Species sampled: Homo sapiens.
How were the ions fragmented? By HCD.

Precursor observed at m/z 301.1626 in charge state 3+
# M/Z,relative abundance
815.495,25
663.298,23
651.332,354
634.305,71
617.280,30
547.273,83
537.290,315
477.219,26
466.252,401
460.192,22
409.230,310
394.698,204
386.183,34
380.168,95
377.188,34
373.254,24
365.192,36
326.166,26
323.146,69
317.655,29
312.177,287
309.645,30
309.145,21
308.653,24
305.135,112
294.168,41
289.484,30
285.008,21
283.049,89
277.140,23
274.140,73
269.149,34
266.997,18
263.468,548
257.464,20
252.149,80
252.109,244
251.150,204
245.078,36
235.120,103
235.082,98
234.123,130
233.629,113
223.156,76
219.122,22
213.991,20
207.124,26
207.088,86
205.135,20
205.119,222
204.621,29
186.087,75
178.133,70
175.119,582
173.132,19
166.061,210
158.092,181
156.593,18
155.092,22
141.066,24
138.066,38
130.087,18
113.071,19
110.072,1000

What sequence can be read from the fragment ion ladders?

The precursor's neutral mass is 900.466 Da, given m/z 301.1626 and charge 3+.

y ions in order from the C-terminus, measured from water plus a proton (19.018):
y1 175.119: +156.101 = R
y2 312.177: +137.058 = H
y3 409.230: +97.053 = P
y4 466.252: +57.022 = G
y5 537.290: +71.038 = A
y6 651.332: +114.042 = N
Taking the last y ion from MH+ leaves 250.14 = a gap (could be H + L/I, in either order)

b ions in order from the N-terminus, measured from a proton (1.007):
b2 251.150: +250.143 = a gap (could be H + L/I, in either order)
b3 365.192: +114.042 = N

These singly charged ions give only part of the sequence: (250.143 Da)NAGPHR.

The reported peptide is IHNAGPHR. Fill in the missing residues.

IH accounts for the 250.143 gap (calc. 250.143).
Peptide mass: 900.468 Da (calculated).

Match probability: 99%
Peak annotations: 110.07 -> imm H, 156.59 -> y2++, 158.09 -> y1-NH3+, 175.12 -> y1+, 186.09 -> int(NA), 205.12 -> y3++, 207.12 -> int(PH-CO), 223.16 -> a2+, 233.63 -> y4++, 235.12 -> int(PH), 251.15 -> b2+, 252.11 -> int(HN), 263.47 -> y7+++, 269.15 -> y5++, 294.17 -> y2-H2O+, 312.18 -> y2+, 317.66 -> y6-NH3++, 323.15 -> int(HNA), 326.17 -> y6++, 365.19 -> b3+, 380.17 -> int(HNAG), 386.18 -> y7-NH3++, 394.70 -> y7++, 409.23 -> y3+, 466.25 -> y4+, 537.29 -> y5+, 634.31 -> y6-NH3+, 651.33 -> y6+